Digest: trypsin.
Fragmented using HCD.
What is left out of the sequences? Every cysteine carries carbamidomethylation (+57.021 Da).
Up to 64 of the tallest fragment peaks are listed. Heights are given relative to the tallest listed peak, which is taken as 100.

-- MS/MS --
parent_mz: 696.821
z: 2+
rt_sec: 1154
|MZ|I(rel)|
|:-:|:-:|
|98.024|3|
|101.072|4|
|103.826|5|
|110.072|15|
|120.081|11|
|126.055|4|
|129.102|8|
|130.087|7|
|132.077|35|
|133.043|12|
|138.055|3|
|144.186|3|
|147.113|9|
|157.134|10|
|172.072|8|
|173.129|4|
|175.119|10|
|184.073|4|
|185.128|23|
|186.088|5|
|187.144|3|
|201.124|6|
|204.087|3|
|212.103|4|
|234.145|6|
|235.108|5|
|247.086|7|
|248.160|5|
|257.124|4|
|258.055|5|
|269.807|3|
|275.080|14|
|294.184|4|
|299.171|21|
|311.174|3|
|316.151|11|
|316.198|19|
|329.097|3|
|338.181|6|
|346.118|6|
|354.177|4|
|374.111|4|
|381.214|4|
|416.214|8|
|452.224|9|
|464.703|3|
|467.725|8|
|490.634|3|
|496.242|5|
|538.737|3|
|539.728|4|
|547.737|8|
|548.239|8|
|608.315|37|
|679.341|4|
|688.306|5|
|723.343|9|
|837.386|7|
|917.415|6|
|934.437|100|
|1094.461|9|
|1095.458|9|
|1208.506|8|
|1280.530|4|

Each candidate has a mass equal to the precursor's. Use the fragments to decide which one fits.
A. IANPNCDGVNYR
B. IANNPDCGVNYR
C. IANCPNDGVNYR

Selected: C, IANCPNDGVNYR.

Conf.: 99%
Assigned peaks: 133.04 = imm. C(cam) | 157.13 = a2 | 175.12 = y1 | 185.13 = b2 | 186.09 = int. AN | 212.10 = int. PN | 247.09 = int. NC-CO | 275.08 = int. NC | 299.17 = b3 | 338.18 = y2 | 346.12 = int. ANC | 452.22 = y3 | 467.73 = y8++ | 538.74 = y9-H2O++ | 547.74 = y9++ | 548.24 = y9++ isotope | 608.32 = y5 | 688.31 = precursor-NH3++ | 723.34 = y6 | 837.39 = y7 | 917.42 = y8-NH3 | 934.44 = y8 | 1094.46 = y9 | 1095.46 = y9 isotope | 1208.51 = y10